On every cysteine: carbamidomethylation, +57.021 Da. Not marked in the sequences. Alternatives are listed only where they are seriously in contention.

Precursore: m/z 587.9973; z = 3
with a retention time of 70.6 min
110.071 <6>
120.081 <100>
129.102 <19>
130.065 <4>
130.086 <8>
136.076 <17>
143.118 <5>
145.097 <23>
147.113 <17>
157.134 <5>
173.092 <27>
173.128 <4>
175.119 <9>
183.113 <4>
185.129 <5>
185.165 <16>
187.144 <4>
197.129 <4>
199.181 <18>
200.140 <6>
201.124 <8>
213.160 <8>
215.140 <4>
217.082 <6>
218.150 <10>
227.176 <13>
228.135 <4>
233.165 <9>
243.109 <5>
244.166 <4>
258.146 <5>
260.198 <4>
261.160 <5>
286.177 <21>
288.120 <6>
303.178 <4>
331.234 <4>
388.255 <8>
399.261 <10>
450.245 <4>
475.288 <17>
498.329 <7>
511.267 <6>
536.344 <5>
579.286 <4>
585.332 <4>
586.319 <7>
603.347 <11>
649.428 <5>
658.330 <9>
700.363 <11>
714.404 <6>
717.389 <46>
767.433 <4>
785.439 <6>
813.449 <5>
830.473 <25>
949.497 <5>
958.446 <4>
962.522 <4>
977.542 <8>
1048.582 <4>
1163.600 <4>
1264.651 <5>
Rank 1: TALLVTDAFLNQSGLAK [very high]
Elemental formula: C79H132N20O25
Monoisotopic mass: 1760.9672 Da
Share of listed intensity explained: 82%
Bond coverage: 15 of 16
Precursor neutral mass: 1760.970 Da
Fragment ions:
* 147.113 = y1
* 218.150 = y2
* 331.234 = y3
* 388.255 = y4
* 475.288 = y5
* 603.347 = y6
* 717.389 = y7
* 830.473 = y8
* 977.542 = y9
* 1048.582 = y10
* 1163.600 = y11
* 1264.651 = y12
* 173.092 = b2
* 286.177 = b3
* 399.261 = b4
* 498.329 = b5
* 714.404 = b7
* 785.439 = b8
* 129.102 = y1-H2O
* 130.086 = y1-NH3
* 200.140 = y2-H2O
* 201.124 = y2-NH3
* 585.332 = y6-H2O
* 586.319 = y6-NH3
* 700.363 = y7-NH3
* 813.449 = y8-NH3
* 767.433 = b8-H2O
* 145.097 = a2
* 157.134 = internal-AL-CO
* 185.129 = internal-AL
* 185.165 = internal-LV-CO
* 199.181 = internal-LL-CO
* 213.160 = internal-LV
* 217.082 = internal-TD
* 227.176 = internal-LL
* 228.135 = internal-LN
* 233.165 = internal-FL-CO
* 243.109 = internal-NQ
* 258.146 = internal-SGL
* 261.160 = internal-FL
* 288.120 = internal-TDA
* 120.081 = F immonium

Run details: Protease used: trypsin. Fragmentation by HCD; spectra measured on Orbitrap Exploris 480.